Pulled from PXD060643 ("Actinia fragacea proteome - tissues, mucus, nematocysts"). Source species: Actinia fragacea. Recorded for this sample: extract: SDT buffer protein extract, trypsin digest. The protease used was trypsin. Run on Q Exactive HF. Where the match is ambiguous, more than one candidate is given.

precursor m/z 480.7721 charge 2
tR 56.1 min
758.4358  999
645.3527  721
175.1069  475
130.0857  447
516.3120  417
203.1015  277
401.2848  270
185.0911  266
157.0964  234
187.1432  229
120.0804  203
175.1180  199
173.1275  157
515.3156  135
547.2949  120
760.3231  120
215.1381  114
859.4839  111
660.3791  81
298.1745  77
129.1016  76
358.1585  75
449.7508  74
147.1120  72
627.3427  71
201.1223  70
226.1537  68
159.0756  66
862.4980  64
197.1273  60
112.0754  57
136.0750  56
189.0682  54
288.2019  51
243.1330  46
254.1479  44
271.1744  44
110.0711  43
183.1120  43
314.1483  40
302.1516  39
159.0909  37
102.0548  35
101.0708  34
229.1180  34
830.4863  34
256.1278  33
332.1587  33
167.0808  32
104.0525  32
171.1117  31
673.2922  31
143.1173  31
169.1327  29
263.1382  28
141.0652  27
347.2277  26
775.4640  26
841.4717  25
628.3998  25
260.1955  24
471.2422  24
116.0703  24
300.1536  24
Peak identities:
- 175.1180: y1 +R
- 288.2019: y2 +L
- 401.2848: y3 +L
- 516.3120: y4 +D
- 645.3527: y5 +E
- 758.4358: y6 +L
- 859.4839: y7 +T
- 203.1015: b2 +TT
- 271.1744: y2-NH3
- 627.3427: y5-H2O
- 841.4717: y7-H2O
- 185.0911: b2-H2O
- 298.1745: b3-H2O
- 175.1069: a2
- 187.1432: int TL-CO
- 197.1273: int TL-H2O
- 201.1223: int DL-CO
- 215.1381: int TL
- 229.1180: int DL
- 243.1330: int LE
- 358.1585: int LED
- 471.2422: int LEDL
- 102.0548: immonium E
Possible sequences:
1. TTLEDLLR: firm
Modifications: none
Elemental formula: C41H73N11O15
Monoisotopic mass: 959.5288 Da
Precursor mass error: +0.9 ppm
Matched intensity: 62%
Backbone bonds with an ion: 7 of 7
Observed mass: 959.530 Da